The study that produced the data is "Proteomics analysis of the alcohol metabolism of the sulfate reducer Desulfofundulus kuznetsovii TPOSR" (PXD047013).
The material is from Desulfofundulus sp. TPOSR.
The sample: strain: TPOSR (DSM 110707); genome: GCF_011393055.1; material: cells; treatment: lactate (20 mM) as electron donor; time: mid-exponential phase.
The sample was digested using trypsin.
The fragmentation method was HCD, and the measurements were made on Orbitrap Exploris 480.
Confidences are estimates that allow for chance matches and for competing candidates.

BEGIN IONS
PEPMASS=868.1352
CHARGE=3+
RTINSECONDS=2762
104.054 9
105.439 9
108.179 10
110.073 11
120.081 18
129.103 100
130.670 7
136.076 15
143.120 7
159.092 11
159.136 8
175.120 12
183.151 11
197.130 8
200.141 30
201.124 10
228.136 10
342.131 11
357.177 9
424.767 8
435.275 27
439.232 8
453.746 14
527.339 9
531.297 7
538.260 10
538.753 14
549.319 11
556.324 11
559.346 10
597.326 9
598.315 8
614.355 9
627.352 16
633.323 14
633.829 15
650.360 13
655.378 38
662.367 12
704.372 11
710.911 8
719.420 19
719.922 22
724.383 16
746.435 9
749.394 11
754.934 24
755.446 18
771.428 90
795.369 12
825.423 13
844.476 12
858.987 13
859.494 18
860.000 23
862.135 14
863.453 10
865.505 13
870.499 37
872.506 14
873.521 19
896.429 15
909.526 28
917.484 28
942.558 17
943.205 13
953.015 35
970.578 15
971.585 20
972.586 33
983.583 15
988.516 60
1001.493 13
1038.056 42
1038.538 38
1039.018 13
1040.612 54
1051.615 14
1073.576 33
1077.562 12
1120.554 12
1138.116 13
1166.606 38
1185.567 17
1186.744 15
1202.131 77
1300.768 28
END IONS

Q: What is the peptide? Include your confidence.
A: {"AKAGEAVAAALAALEPFDERADFLR": "90%"}

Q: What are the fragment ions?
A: 175.120 y1, 435.275 y3, 453.746 y7^2, 633.323 y10^2, 825.423 y14^2, 917.484 y16^2, 953.015 y17^2, 988.516 y18^2, 1038.056 y19^2, 1073.576 y20^2, 1166.606 y22^2, 1202.131 y23^2, 200.141 b2, 627.352 b7, 439.232 b5-H2O, 862.135 parent-H2O^3, 357.177 int GEAV, 120.081 immonium F, 633.829 y10^2 iso1

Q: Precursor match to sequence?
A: Compared with the calculated m/z (868.1256), the error amounts to +11.0 ppm.

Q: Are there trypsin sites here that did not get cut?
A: 2: after K2 and R20.

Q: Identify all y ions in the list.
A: y1, y3, y7, y10, y14, y16, y17, y18, y19, y20, y22 and y23.